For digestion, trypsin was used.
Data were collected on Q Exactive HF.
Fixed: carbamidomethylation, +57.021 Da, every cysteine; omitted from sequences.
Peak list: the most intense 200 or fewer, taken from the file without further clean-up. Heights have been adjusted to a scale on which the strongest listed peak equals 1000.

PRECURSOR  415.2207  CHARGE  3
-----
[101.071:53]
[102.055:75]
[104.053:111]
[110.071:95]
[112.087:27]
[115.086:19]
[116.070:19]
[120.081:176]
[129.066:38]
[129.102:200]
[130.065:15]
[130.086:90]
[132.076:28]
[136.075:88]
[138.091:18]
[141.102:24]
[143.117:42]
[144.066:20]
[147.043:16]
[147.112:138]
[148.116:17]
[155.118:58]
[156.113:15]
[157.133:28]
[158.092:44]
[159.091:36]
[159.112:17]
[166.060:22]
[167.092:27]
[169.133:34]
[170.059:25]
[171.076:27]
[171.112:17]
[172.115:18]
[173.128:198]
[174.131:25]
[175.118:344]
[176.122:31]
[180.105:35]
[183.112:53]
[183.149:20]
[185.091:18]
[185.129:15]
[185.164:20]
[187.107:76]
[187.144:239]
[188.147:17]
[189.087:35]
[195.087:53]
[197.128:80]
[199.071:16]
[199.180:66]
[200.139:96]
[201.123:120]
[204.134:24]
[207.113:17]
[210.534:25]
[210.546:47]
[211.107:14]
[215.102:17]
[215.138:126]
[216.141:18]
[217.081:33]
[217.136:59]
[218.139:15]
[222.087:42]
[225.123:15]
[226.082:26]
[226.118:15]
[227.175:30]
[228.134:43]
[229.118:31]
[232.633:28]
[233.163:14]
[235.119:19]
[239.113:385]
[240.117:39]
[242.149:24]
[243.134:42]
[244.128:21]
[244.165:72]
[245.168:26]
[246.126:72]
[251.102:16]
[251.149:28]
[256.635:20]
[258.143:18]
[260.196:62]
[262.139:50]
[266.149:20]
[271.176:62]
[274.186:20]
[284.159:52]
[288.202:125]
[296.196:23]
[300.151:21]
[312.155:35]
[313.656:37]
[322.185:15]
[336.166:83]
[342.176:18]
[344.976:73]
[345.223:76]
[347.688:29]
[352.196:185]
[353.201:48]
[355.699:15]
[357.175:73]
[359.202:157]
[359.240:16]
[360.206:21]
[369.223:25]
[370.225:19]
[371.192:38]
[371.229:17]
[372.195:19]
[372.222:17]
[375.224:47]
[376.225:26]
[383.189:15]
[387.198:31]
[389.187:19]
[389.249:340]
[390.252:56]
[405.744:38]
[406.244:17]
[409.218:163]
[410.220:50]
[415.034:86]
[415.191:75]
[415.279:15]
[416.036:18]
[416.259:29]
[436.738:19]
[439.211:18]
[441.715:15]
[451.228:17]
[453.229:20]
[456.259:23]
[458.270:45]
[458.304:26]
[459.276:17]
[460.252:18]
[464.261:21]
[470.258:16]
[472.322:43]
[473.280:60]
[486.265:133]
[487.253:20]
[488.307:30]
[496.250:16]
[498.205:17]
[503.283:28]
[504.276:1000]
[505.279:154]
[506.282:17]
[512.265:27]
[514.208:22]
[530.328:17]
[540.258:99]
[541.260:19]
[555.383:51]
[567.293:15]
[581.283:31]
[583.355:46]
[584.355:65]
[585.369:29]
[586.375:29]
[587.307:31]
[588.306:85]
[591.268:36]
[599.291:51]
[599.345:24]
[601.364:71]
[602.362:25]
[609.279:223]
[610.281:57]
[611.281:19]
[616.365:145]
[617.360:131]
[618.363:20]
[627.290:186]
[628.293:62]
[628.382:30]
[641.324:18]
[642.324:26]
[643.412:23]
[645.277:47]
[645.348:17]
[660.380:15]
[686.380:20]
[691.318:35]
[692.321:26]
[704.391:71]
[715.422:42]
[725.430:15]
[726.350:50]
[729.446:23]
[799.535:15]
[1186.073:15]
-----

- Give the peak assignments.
  104.05: immonium M
110.07: immonium H
112.09: immonium R-NH3
143.12: internal-IG-CO
158.09: y1-NH3
171.11: internal-IG
173.13: internal-SI-CO
174.13: internal-SI-CO iso1
175.12: y1
176.12: y1 iso1
183.11: internal-SI-H2O
187.14: internal-TL-CO
188.15: internal-TL-CO iso1
189.09: internal-DT-CO
197.13: internal-TL-H2O
199.07: internal-DT-H2O
201.12: internal-SI
215.14: internal-TL
216.14: internal-TL iso1
217.08: internal-DT
229.12: internal-ID
239.11: b2
240.12: b2 iso1
244.13: y4-NH3++
251.15: internal-HI
271.18: y2-NH3
288.20: y2
352.20: b3
353.20: b3 iso1
372.22: y3-NH3
389.19: internal-IGMS
389.25: y3
390.25: y3 iso1
409.22: b4
410.22: b4 iso1
439.21: internal-HIGM
486.27: y4-H2O
487.25: y4-NH3
504.28: y4
505.28: y4 iso1
506.28: y4 iso2
512.27: a5
540.26: b5
541.26: b5 iso1
599.29: a6
599.35: y5-H2O
609.28: b6-H2O
610.28: b6-H2O iso1
611.28: b6-H2O iso2
617.36: y5
618.36: y5 iso1
627.29: b6
628.29: b6 iso1
686.38: y6-H2O
704.39: y6

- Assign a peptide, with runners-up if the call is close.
  1) THIGMSIDTLR (very high, 99%)